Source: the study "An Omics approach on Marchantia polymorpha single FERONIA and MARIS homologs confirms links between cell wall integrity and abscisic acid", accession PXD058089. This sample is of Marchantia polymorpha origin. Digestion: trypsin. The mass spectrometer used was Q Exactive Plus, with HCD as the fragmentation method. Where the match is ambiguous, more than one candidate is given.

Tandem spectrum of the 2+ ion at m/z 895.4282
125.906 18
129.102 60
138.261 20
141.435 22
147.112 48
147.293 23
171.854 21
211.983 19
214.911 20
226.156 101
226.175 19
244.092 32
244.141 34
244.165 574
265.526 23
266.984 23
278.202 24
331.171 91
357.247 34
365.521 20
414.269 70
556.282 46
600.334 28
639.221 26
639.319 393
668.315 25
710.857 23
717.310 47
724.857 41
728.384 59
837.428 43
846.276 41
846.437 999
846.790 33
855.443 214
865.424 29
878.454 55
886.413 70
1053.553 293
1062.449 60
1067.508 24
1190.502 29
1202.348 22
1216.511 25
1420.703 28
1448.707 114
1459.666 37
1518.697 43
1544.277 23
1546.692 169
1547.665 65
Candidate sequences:
#1 SSRPQT(+79.97)PEVGAGEGLPK - very strong
Mods: phosphorylation on T6
Molecular formula: C72H121N22O29P
Monoisotopic mass: 1788.8407 Da
Explained intensity: 80%
From protein: Uncharacterized protein (AXG93_517s1380, A0A176VJN6)
Taxon: Marchantia polymorpha
Matched peaks:
mz,ion
147.11,y1
244.17,y2
357.25,y3
414.27,y4
600.33,y6
728.38,y8
1053.55,y11
1459.67,y14
331.17,b3
556.28,b5
1062.45,b9
1190.50,b11
717.31,b14++
1546.69,b15
129.10,y1-H2O
226.16,y2-H2O
639.32,b6-H3PO4
865.42,b8-H3PO4
668.32,b14-H3PO4++
1448.71,b15-H3PO4
724.86,b15-H3PO4++
1518.70,a15
846.44,precursor-H3PO4++
886.41,precursor-H2O++
244.09,internal-GEG
244.14,internal-SR